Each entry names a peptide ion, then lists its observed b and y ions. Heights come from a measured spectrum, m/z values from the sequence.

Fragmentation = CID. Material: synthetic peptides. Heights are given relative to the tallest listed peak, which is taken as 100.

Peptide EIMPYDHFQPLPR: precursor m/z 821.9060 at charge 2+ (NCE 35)
272.172|3 [y(2)+] 447.751|3 [y(7)++] 482.309|22 [y(4)+] 505.264|2 [y(8)++] 586.796|2 [y(9)++]
610.367|9 [y(5)+] 635.322|100 [y(10)++] 700.843|39 [y(11)++] 757.436|17 [y(6)+] 886.376|4 [b(7)+]
894.494|17 [y(7)+] 1009.521|8 [y(8)+] 1033.445|6 [b(8)+] 1161.503|12 [b(9)+] 1172.585|3 [y(9)+]
1269.637|27 [y(10)+] 1371.640|4 [b(11)+] 1400.678|2 [y(11)+]

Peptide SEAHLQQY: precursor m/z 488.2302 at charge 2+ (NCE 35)
182.081|44 [y(1)+] 217.082|8 [b(2)+] 310.140|30 [y(2)+] 333.664|3 [b(6)++] 380.193|12 [y(6)++]
397.693|58 [b(7)++] 425.178|6 [b(4)+] 438.198|5 [y(3)+] 538.262|9 [b(5)+] 551.282|3 [y(4)+]
666.321|69 [b(6)+] 688.341|2 [y(5)+] 759.378|11 [y(6)+] 794.379|100 [b(7)+]

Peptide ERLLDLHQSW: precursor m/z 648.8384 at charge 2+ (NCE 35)
205.097|5 [y(1)+] 286.151|2 [b(2)+] 292.129|7 [y(2)+] 399.235|2 [b(3)+] 420.188|9 [y(3)+]
439.248|23 [b(7)++] 503.277|93 [b(8)++] 512.319|11 [b(4)+] 546.793|79 [b(9)++] 557.247|17 [y(4)+]
584.317|11 [y(9)++] 627.346|100 [b(5)+] 670.331|36 [y(5)+] 740.430|30 [b(6)+] 785.358|8 [y(6)+]
877.489|52 [b(7)+] 898.442|1 [y(7)+] 1005.548|11 [b(8)+] 1011.526|3 [y(8)+] 1092.580|2 [b(9)+]

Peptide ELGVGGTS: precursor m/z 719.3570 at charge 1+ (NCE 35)
243.134|4 [b(2)+] 300.155|13 [b(3)+] 321.140|11 [y(4)+] 399.224|36 [b(4)+] 420.209|30 [y(5)+]
456.245|26 [b(5)+] 477.230|92 [y(6)+] 513.267|32 [b(6)+] 590.314|2 [y(7)+] 614.314|100 [b(7)+]

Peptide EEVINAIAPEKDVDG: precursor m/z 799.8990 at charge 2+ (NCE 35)
259.092|3 [b(2)+] 358.161|5 [b(3)+] 471.245|6 [b(4)+] 472.240|2 [y(9)++] 533.257|6 [y(5)+]
585.288|3 [b(5)+] 597.822|7 [b(11)++] 621.322|3 [y(12)++] 655.335|50 [b(12)++] 656.325|22 [b(6)+]
662.299|3 [y(6)+] 670.856|4 [y(13)++] 704.870|22 [b(13)++] 735.378|2 [y(14)++] 759.352|100 [y(7)+]
762.383|83 [b(14)++] 769.409|26 [b(7)+] 830.389|83 [y(8)+] 840.446|33 [b(8)+] 943.473|24 [y(9)+]
1014.510|10 [y(10)+] 1066.542|3 [b(10)+] 1128.553|21 [y(11)+] 1194.636|3 [b(11)+] 1241.637|7 [y(12)+]
1309.663|12 [b(12)+] 1340.706|3 [y(13)+] 1408.732|10 [b(13)+]

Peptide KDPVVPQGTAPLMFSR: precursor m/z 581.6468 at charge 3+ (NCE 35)
244.129|4 [b(2)+] 262.151|3 [y(2)+] 375.702|43 [y(6)++] 382.719|3 [b(7)++] 409.219|5 [y(3)+]
411.221|9 [y(7)++] 440.250|4 [b(4)+] 461.753|17 [b(9)++] 490.255|4 [y(9)++] 497.272|89 [b(10)++]
539.319|39 [b(5)+] 540.260|14 [y(4)+] 545.798|5 [b(11)++] 554.284|4 [y(10)++] 602.340|35 [b(12)++]
636.372|3 [b(6)+] 652.345|4 [y(12)++] 653.344|5 [y(5)+] 667.860|6 [b(13)++] 701.879|1 [y(13)++]
741.395|17 [b(14)++] 750.397|100 [y(6)+] 764.430|7 [b(7)+] 807.919|2 [y(15)++] 821.452|6 [b(8)+]
922.499|4 [b(9)+] 979.503|4 [y(9)+] 993.536|13 [b(10)+]

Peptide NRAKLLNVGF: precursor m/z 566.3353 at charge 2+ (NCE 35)
166.086|3 [y(1)+] 223.108|11 [y(2)+] 271.151|30 [b(2)+] 322.176|13 [y(3)+] 342.188|24 [b(3)+]
348.729|7 [b(6)++] 395.745|3 [y(7)++] 405.751|13 [b(7)++] 436.219|11 [y(4)+] 455.285|100 [b(8)++]
470.283|82 [b(4)+] 483.796|37 [b(9)++] 509.314|6 [y(9)++] 549.303|27 [y(5)+] 583.367|41 [b(5)+]
662.387|7 [y(6)+] 696.452|89 [b(6)+] 790.482|6 [y(7)+] 810.494|42 [b(7)+] 861.519|13 [y(8)+]
909.563|7 [b(8)+] 966.584|3 [b(9)+]

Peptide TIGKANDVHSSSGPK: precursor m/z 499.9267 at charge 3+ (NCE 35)
215.139|5 [b(2)+] 350.685|20 [b(7)++] 388.219|1 [y(4)+] 400.255|78 [b(4)+] 457.222|2 [y(9)++]
468.749|6 [b(9)++] 471.293|2 [b(5)+] 475.251|4 [y(5)+] 514.244|1 [y(10)++] 549.762|7 [y(11)++]
562.283|18 [y(6)+] 585.336|3 [b(6)+] 599.297|2 [b(12)++] 613.810|5 [y(12)++] 627.807|4 [b(13)++]
642.321|100 [y(13)++] 676.334|2 [b(14)++] 699.342|9 [y(7)+] 700.362|39 [b(7)+] 799.431|6 [b(8)+]

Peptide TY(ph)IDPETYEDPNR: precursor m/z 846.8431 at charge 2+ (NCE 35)
289.162|2 [y(2)+] 345.085|35 [b(2)+] 386.215|36 [y(3)+] 397.177|1 [y(6)++] 447.701|1 [y(7)++]
458.169|20 [b(3)+] 501.242|23 [y(4)+] 512.223|1 [y(8)++] 560.749|3 [y(9)++] 573.196|76 [b(4)+]
618.262|1 [y(10)++] 630.284|26 [y(5)+] 670.248|4 [b(5)+] 674.804|5 [y(11)++] 793.348|54 [y(6)+]
796.319|7 [y(12)++] 799.291|14 [b(6)+] 894.395|18 [y(7)+] 900.339|21 [b(7)+] 1023.438|6 [y(8)+]
1063.402|16 [b(8)+] 1120.491|100 [y(9)+] 1192.445|20 [b(9)+] 1235.517|37 [y(10)+] 1307.472|27 [b(10)+]
1348.602|30 [y(11)+] 1404.524|1 [b(11)+] 1518.567|4 [b(12)+]

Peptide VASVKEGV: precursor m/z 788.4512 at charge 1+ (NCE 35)
258.145|5 [b(3)+] 357.213|16 [b(4)+] 432.245|37 [y(4)+] 485.308|18 [b(5)+] 531.314|18 [y(5)+]
614.351|100 [b(6)+] 618.346|29 [y(6)+] 671.372|36 [b(7)+] 689.383|22 [y(7)+]

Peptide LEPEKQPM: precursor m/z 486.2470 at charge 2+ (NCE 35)
243.134|14 [b(2)+] 247.111|3 [y(2)+] 365.184|100 [y(6)++] 411.721|1 [b(7)++] 725.383|3 [b(6)+]
729.360|38 [y(6)+]